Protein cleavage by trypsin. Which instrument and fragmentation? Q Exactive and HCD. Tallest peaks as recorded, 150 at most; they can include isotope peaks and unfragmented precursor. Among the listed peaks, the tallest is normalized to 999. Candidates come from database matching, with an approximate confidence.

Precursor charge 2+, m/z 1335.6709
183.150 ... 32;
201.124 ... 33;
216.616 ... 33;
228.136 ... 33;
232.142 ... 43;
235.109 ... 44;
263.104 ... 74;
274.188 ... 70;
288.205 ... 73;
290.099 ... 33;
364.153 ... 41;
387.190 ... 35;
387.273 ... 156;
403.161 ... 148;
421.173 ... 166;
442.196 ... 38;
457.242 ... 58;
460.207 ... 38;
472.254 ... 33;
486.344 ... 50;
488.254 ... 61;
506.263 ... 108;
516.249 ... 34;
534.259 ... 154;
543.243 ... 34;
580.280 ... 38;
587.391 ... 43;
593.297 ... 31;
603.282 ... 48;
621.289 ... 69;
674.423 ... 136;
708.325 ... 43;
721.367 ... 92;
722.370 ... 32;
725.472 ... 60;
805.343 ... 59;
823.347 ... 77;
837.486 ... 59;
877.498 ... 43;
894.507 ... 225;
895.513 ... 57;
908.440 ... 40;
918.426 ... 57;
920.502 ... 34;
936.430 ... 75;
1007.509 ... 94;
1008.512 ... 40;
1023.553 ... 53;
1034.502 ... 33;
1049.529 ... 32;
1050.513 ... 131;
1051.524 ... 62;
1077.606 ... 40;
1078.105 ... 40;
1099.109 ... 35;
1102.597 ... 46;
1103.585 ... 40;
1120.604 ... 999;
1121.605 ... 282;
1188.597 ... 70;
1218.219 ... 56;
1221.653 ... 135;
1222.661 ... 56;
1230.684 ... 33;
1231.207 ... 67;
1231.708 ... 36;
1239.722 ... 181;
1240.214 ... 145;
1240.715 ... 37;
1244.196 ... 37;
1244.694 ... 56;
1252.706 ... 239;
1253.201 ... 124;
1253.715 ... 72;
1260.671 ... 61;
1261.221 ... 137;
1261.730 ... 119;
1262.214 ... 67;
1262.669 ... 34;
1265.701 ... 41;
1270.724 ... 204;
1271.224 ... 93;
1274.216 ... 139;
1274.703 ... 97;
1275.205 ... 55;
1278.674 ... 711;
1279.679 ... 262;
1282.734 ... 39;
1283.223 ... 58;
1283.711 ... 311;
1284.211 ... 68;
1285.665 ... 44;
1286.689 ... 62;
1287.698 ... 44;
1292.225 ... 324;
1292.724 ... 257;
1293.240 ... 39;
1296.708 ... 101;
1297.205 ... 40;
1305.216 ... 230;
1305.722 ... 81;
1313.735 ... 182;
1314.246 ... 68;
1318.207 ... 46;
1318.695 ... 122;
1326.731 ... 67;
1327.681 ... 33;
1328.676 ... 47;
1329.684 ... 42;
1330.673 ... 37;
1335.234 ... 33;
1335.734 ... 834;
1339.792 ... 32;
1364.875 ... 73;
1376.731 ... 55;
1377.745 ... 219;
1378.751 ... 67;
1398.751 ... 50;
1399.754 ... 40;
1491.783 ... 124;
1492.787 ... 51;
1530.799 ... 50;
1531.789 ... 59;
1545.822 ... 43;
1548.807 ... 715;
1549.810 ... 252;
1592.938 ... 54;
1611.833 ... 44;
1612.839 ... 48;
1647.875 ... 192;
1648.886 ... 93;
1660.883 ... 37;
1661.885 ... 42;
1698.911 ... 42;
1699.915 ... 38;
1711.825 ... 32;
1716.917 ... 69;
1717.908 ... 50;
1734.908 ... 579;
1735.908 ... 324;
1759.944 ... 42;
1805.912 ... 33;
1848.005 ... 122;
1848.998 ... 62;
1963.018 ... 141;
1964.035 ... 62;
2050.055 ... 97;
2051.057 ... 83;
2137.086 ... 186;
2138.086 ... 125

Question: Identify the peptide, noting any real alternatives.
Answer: DFTGISSDISVGNVGTPEGYSTVLVR [0.99]

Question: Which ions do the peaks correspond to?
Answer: 201.124 (int IS), 235.109 (a2), 263.104 (b2), 274.188 (y2), 290.099 (int SSD), 364.153 (b3), 387.273 (y3), 403.161 (b4-H2O), 421.173 (b4), 486.344 (y4), 506.263 (a5), 516.249 (b5-H2O), 534.259 (b5), 587.391 (y5), 593.297 (a6), 603.282 (b6-H2O), 621.289 (b6), 674.423 (y6), 708.325 (b7), 805.343 (b8-H2O), 823.347 (b8), 837.486 (y7), 894.507 (y8), 895.513 (y8 isotope), 908.440 (a9), 918.426 (b9-H2O), 936.430 (b9), 1023.553 (y9), 1102.597 (y10-H2O), 1103.585 (y10-NH3), 1120.604 (y10), 1121.605 (y10 isotope), 1221.653 (y11), 1222.661 (y11 isotope), 1260.671 (y12-H2O), 1278.674 (y12), 1279.679 (y12 isotope), 1377.745 (y13), 1378.751 (y13 isotope), 1491.783 (y14), 1492.787 (y14 isotope), 1530.799 (y15-H2O), 1531.789 (y15-NH3), 1548.807 (y15), 1549.810 (y15 isotope), 1647.875 (y16), 1648.886 (y16 isotope), 1734.908 (y17), 1735.908 (y17 isotope), 1848.005 (y18), 1848.998 (y18 isotope), 1963.018 (y19), 1964.035 (y19 isotope), 2050.055 (y20), 2051.057 (y20 isotope), 2137.086 (y21), 2138.086 (y21 isotope)

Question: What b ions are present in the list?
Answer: b2, b3, b4, b5, b6, b7, b8 and b9.